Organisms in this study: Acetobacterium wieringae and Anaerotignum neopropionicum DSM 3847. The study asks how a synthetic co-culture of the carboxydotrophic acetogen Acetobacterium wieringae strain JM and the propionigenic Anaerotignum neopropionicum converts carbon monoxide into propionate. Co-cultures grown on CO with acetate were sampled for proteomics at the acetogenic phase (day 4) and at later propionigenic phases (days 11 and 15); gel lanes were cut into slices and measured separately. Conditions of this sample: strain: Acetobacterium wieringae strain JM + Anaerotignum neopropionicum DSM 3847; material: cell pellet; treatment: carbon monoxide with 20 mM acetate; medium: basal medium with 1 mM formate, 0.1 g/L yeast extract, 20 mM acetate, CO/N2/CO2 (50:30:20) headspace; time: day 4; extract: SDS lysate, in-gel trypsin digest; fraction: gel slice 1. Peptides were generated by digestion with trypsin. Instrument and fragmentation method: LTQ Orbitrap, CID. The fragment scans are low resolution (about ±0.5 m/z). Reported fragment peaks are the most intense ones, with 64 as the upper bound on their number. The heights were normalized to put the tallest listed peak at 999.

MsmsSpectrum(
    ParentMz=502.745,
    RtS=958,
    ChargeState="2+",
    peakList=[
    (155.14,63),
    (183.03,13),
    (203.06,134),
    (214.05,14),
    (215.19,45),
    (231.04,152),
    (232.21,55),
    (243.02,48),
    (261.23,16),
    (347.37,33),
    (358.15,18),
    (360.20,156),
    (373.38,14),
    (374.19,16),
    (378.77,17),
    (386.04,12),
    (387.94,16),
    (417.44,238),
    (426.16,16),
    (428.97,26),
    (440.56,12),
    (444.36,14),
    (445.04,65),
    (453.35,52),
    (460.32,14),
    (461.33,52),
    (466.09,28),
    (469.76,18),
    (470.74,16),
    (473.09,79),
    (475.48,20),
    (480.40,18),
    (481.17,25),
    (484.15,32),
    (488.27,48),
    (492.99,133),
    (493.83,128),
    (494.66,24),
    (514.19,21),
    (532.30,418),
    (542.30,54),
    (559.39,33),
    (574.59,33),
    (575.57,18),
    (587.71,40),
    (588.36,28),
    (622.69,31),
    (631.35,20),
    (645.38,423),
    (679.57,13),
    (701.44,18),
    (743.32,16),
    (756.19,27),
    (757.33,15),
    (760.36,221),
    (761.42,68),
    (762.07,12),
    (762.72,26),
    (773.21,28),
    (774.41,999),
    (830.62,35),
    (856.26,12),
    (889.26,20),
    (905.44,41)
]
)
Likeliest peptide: VMEIDGQGR
Conf.: confident
PTMs: none
Chemical formula: C40H69N13O15S
Intensity explained: 61%
Bond coverage: 6 of 8
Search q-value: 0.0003
From protein: Polyribonucleotide nucleotidyltransferase (pnp, A0A1F2PEK1)
Location: 672-680
Protein's organism: Acetobacterium wieringae
Precursor neutral mass: 1003.475 Da
Order not fixed by the main ion series: G6-Q7, G8-R9
Ion assignments:
y(7)	774.41
y(6)	645.38
y(5)	532.30
y(4)	417.44
b(3) or y(3)	360.20
b(2)	231.04
a(2)	203.06
y(2)	232.21
y(8)²⁺	453.35
y(2)-NH3	215.19
y(8)	905.44
b(5)	588.36
y(5)-H2O	514.19